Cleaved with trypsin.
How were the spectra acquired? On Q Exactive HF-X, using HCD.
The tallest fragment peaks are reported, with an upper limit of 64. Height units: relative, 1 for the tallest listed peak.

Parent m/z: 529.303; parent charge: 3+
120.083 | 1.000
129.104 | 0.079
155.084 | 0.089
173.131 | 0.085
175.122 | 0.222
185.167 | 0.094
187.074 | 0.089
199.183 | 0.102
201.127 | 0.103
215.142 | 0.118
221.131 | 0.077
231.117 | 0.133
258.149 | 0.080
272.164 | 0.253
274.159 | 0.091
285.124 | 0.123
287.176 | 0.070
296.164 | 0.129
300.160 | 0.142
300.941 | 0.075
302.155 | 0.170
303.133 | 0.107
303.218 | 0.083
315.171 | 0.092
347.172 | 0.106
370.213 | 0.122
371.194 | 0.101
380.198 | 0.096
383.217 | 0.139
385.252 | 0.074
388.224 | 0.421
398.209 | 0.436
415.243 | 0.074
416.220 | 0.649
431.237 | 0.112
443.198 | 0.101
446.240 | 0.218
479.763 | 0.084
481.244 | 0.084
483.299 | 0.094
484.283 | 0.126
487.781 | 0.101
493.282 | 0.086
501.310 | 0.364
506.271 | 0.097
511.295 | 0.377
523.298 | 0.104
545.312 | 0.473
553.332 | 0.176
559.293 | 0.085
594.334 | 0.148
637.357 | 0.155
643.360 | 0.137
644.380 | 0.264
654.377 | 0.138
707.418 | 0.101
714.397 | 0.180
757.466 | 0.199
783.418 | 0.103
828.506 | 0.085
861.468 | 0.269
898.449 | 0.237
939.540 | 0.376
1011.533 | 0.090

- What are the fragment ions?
  y1 (175.122), y2 (303.218), y5 (643.360), y6 (714.397), y7 (861.468), y7²⁺ (431.237), y8²⁺ (487.781), y11²⁺ (637.357), b4 (370.213), b3-NH3 (296.164), b5-H2O (481.244), b6-H2O (594.334), b7-H2O (707.418), prec-H2O³⁺ (523.298), LGE internal (300.160), ALGE internal (371.194), F immonium (120.083)

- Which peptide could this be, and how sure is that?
  QALGEIIFANPEKR (confidence 99%)